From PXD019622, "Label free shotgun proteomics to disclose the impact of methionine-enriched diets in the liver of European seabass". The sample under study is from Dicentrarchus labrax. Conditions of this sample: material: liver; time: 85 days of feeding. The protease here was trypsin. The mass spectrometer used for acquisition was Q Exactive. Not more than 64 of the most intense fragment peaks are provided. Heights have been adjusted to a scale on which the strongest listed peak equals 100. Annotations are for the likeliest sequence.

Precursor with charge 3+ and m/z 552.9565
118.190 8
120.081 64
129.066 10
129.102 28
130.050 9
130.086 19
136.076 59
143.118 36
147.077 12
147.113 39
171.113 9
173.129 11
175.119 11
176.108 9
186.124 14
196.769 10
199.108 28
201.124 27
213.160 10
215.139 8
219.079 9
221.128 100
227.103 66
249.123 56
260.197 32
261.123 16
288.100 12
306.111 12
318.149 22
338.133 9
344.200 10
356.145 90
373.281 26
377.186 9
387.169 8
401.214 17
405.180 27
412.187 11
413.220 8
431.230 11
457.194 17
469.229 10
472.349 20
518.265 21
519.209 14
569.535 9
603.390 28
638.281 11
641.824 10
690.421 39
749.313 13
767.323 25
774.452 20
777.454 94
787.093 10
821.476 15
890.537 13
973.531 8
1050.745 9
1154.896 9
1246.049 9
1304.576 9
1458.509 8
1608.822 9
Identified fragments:
imm(F): 120.081
y1-H2O: 129.102
y1-NH3: 130.086
imm(Y): 136.076
y1: 147.113
int(IS-CO): 173.129
int(PE-CO): 199.108
int(IS): 201.124
int(VL): 213.160
int(SM): 219.079
a2: 221.128
int(PE): 227.103
b2: 249.123
y2: 260.197
int(YP): 261.123
int(SSM-H2O): 288.100
int(SSM): 306.111
int(SMV): 318.149
int(PEE-H2O): 338.133
int(MVL): 344.200
int(PEE): 356.145
y3: 373.281
int(SSMV): 405.180
b3: 412.187
int(SMVL): 431.230
int(PEEI): 469.229
y4: 472.349
int(YPEE): 519.209
y5: 603.390
b5: 638.281
y6: 690.421
b6-H2O: 749.313
b6: 767.323
y7: 777.454
y8: 890.537
Rank 1: TFYPEEISSMVLLK
Confidence: tentative, 50%
Alternatives: TFYPEEISSMVLIK, tentative, 50%